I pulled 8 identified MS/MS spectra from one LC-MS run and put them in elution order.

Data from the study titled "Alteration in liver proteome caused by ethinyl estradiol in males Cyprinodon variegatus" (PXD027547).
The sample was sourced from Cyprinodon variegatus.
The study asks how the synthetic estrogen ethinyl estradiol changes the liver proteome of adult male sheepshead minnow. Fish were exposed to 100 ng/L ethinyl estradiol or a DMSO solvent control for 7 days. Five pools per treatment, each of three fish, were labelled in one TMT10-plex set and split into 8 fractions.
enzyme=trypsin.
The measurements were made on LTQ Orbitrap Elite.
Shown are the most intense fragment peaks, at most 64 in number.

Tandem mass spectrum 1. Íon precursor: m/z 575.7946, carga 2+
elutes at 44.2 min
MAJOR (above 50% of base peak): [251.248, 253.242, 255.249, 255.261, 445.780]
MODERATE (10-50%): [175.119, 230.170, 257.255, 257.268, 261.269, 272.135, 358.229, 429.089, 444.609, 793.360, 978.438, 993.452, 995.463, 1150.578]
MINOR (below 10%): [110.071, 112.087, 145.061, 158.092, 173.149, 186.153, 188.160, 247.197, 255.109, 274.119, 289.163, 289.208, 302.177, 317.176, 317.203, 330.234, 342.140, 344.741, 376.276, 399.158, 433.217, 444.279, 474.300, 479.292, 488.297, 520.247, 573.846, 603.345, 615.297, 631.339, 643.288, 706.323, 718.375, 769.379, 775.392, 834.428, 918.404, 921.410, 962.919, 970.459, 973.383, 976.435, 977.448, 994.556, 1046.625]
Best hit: [+229.1629]-QSWSGSNR (0.90)
Calculated mass: 1149.5730 Da
Explained intensity: 23%
Order not fixed by the main ion series: none
Interpreted peaks: 112.087 imm. R-NH3; 158.092 y1-NH3; 175.119 y1; 230.170 tag ion; 272.135 y2-NH3; 289.163 y2; 330.234 a1; 358.229 b1; 433.217 y4; 520.247 y5; 603.345 a3; 631.339 b3; 706.323 y6; 718.375 b4; 775.392 b5; 793.360 y7; 1150.578 precursor

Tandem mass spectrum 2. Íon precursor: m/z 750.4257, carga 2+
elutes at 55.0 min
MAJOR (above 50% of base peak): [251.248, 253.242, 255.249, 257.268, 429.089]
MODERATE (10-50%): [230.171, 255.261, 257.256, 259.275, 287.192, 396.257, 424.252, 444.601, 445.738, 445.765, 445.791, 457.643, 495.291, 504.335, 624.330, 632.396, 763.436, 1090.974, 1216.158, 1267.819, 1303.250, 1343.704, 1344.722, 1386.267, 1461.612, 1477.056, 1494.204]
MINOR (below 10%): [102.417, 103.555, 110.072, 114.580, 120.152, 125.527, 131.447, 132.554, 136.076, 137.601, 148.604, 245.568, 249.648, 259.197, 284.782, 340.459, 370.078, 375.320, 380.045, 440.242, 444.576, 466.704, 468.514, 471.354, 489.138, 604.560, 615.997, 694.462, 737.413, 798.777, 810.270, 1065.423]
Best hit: [+229.1629]-GHAELMQQK[+229.1629] (0.90)
Calculated mass: 1498.8332 Da
Explained intensity: 18%
Order not fixed by the main ion series: Q8-K9
Interpreted peaks: 110.072 imm. H; 230.171 tag ion; 259.197 a1; 287.192 b1; 396.257 a2; 424.252 b2; 495.291 b3; 504.335 y2; 624.330 b4; 632.396 y3; 737.413 b5; 763.436 y4

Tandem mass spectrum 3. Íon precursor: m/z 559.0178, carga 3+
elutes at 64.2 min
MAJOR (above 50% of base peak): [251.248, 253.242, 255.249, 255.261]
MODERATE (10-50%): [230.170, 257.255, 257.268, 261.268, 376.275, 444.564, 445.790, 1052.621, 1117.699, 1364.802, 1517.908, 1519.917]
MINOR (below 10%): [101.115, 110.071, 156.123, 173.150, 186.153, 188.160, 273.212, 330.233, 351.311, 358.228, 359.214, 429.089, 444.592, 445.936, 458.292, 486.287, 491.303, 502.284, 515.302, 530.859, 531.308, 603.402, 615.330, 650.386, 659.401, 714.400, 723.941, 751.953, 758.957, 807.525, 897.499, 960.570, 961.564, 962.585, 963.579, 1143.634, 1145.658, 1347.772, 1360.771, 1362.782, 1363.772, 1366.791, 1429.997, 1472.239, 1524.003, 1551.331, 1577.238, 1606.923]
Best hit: [+229.1629]-QQEVIK[+229.1629]DK[+229.1629] (0.90)
Calculated mass: 1674.0285 Da
Explained intensity: 13%
Order not fixed by the main ion series: I5-K6
Interpreted peaks: 230.170 tag ion; 330.233 a1; 358.228 b1; 376.275 y1; 458.292 a2; 486.287 b2; 491.303 y2; 530.859 y5²⁺; 615.330 b3; 650.386 b7²⁺; 714.400 b4

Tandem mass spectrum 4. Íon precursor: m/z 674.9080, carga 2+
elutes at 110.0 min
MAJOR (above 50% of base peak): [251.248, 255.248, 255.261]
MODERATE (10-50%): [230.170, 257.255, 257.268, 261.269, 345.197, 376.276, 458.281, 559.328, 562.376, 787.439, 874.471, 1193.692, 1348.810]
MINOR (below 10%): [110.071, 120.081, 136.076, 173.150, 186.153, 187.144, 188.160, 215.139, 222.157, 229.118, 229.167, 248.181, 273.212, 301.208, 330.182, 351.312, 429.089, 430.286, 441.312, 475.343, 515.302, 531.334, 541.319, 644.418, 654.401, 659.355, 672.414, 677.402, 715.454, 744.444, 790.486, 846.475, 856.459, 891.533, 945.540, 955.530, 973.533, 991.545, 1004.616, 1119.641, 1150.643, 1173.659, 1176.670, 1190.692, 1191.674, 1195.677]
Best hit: [+229.1629]-DLTLDSVK[+229.1629] (0.99)
Calculated mass: 1347.8015 Da
Explained intensity: 40%
Order not fixed by the main ion series: none
Interpreted peaks: 230.170 tag ion; 345.197 b1; 376.276 y1; 430.286 a2; 458.281 b2; 475.343 y2; 531.334 a3; 541.319 b3-H2O; 559.328 b3; 562.376 y3; 644.418 a4; 654.401 b4-H2O; 672.414 b4; 677.402 y4; 787.439 b5; 790.486 y5; 846.475 a6; 856.459 b6-H2O; 874.471 b6; 891.533 y6; 945.540 a7; 955.530 b7-H2O; 973.533 b7; 1004.616 y7; 1348.810 precursor

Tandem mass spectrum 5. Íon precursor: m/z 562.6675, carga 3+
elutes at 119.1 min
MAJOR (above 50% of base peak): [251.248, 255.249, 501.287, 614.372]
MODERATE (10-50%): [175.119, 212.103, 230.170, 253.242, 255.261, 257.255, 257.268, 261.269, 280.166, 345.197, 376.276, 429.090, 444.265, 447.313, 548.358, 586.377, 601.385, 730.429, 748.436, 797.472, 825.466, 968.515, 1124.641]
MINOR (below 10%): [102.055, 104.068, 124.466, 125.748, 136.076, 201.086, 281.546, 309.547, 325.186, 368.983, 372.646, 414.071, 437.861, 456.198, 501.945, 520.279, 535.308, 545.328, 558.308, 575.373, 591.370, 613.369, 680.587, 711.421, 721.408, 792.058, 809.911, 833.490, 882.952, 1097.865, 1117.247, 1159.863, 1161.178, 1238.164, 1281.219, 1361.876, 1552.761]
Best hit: [+229.1629]-DVGLPNIEATAK[+229.1629] (0.99)
Calculated mass: 1684.9765 Da
Explained intensity: 42%
Order not fixed by the main ion series: E8-A9
Interpreted peaks: 102.055 imm. E; 230.170 tag ion; 325.186 internal LPN; 345.197 b1; 376.276 y1; 444.265 b2; 447.313 y2; 501.287 b3; 548.358 y3; 586.377 a4; 601.385 y4-H2O; 614.372 b4; 711.421 b5; 730.429 y5-H2O; 748.436 y5; 797.472 a6; 825.466 b6

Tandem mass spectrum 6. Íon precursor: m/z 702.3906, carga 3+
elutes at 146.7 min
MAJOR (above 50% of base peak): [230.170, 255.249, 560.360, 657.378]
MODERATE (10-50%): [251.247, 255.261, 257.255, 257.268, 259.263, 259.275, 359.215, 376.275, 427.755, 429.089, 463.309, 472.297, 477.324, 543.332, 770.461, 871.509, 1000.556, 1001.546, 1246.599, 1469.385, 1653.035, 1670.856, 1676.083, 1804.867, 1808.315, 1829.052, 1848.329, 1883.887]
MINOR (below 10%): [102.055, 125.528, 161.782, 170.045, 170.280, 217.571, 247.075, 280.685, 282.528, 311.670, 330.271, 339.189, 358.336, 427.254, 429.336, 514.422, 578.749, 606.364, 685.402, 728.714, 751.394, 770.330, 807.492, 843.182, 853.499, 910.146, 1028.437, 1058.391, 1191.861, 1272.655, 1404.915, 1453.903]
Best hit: [+229.1629]-ELANITEMDVSIPSK[+229.1629] (0.99)
Calculated mass: 2104.1492 Da
Explained intensity: 40%
Order not fixed by the main ion series: M8-I12
Interpreted peaks: 102.055 imm. E; 230.170 tag ion; 280.685 y3²⁺; 359.215 b1; 376.275 y1; 463.309 y2; 472.297 b2; 543.332 b3; 560.360 y3; 657.378 b4; 770.461 b5; 853.499 b6-H2O; 871.509 b6; 1000.556 b7

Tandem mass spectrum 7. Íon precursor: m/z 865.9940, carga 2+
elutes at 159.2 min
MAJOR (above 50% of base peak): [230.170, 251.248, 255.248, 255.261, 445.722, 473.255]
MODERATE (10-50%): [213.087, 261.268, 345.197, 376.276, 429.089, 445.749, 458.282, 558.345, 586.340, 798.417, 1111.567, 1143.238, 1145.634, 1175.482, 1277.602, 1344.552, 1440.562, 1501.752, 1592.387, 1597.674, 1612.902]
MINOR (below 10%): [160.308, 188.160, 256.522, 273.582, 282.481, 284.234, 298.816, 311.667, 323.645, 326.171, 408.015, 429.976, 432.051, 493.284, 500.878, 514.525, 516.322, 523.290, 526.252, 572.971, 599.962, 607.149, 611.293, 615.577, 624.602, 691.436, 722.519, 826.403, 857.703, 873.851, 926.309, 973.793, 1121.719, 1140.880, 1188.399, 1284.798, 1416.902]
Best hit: [+229.1629]-DQLPDIEALMK[+229.1629] (0.99)
Calculated mass: 1729.9690 Da
Explained intensity: 31%
Order not fixed by the main ion series: P4-D5, I6-E7, L9-M10
Interpreted peaks: 230.170 tag ion; 326.171 internal LPD; 345.197 b1; 376.276 y1; 458.282 y6-H2O²⁺; 473.255 b2; 526.252 internal PDIEA; 558.345 a3; 586.340 b3; 691.436 y4; 798.417 b5; 1111.567 b8; 1145.634 y8

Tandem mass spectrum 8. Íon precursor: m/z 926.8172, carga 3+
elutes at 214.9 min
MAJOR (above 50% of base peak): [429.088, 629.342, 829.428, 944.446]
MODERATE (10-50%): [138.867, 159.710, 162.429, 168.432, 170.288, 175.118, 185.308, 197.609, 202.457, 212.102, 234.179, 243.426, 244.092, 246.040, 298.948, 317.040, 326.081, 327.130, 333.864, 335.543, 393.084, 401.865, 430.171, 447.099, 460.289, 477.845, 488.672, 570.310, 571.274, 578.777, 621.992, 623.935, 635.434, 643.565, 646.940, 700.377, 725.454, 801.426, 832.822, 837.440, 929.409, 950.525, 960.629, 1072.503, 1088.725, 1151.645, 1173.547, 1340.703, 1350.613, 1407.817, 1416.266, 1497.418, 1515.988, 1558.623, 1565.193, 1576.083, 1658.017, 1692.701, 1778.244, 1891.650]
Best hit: [+229.1629]-VNADAEDQTASDLAVVLFETATLR (0.90)
Calculated mass: 2777.4286 Da
Explained intensity: 29%
Order not fixed by the main ion series: V1-D4, A10-V16, F18-T20, A21-L23
Interpreted peaks: 175.118 y1; 460.289 y4; 629.342 b4; 700.377 b5; 801.426 a6; 829.428 b6; 837.440 y7; 944.446 b7; 950.525 y8; 1072.503 b8; 1173.547 b9